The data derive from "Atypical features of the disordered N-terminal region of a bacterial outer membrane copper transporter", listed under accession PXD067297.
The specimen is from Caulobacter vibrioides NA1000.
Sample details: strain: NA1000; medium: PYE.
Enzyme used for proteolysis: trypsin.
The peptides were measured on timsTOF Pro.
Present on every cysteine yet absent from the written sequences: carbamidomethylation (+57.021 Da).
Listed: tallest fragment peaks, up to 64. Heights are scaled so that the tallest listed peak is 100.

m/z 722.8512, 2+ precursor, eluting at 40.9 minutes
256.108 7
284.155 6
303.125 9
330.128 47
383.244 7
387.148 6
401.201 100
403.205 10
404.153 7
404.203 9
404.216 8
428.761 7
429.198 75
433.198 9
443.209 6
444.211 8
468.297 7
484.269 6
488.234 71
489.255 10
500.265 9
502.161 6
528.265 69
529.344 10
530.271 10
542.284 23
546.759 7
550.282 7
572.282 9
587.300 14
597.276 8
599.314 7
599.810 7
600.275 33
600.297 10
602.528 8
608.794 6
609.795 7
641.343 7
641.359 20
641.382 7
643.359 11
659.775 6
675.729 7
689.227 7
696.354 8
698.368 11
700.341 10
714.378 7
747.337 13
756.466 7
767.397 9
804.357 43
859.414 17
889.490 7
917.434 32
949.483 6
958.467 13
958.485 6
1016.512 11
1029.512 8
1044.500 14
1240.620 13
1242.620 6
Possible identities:
  VDDVVLGCVSPVGE, 99%
Mods: only the fixed ones | Chemical formula: C61H101N15O23S | Calculated mass: 1443.6915 Da | Precursor mass error: -2.6 ppm | Share of listed intensity explained: 53% | Backbone bonds with an ion: 9 of 13 | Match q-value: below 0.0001 | Protein match: 3-ketoacyl-CoA thiolase (CCNA_00075, A0A0H3C565) | Termini: one end was not made by the enzyme | Residues whose order the peaks leave open: V1-D3, P11-V12, G13-E14
Fragment matches:
401.201,y4
488.234,y5
587.300,y6
747.337,y7
804.357,y8
917.434,y9
1016.512,y10
330.128,b3
429.198,b4
528.265,b5
641.343,b6
698.368,b7
1044.500,b10
1240.620,b12